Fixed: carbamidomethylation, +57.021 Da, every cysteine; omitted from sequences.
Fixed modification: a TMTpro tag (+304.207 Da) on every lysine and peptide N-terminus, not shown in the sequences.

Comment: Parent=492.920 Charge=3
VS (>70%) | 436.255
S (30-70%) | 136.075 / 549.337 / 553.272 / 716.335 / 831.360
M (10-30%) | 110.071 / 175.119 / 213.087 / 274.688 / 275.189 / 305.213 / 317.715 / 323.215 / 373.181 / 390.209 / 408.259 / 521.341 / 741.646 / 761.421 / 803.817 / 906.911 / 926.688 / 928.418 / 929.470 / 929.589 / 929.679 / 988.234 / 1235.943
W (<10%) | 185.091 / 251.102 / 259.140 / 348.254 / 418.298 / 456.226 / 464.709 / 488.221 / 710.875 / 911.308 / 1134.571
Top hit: MLPDYYNTR (confidence 0.99)
Mods: only the fixed ones | Formula: C60[13C]7H102N14[15N]2O19S | Matched intensity: 67% | Bond coverage: 7 of 8 | Measured neutral mass: 1475.738 Da | Residues the ladder does not order: N7-T8
Peak annotations:
Y immonium: 136.08
y1: 175.12
internal-PD-CO: 185.09
internal-PD: 213.09
y2-NH3: 259.14
tag ion: 305.21
y3-NH3: 373.18
y3: 390.21
a1: 408.26
b1: 436.26
y7++: 464.71
a2: 521.34
b2: 549.34
y4: 553.27
y5: 716.34
b4: 761.42
y6: 831.36
y7: 928.42

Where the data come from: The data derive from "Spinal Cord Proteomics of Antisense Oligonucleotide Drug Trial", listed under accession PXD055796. In terms of species, the sample is from Homo sapiens. Protease for the digest: trypsin. For these measurements the instrument was Orbitrap Astral and fragmentation was done by HCD.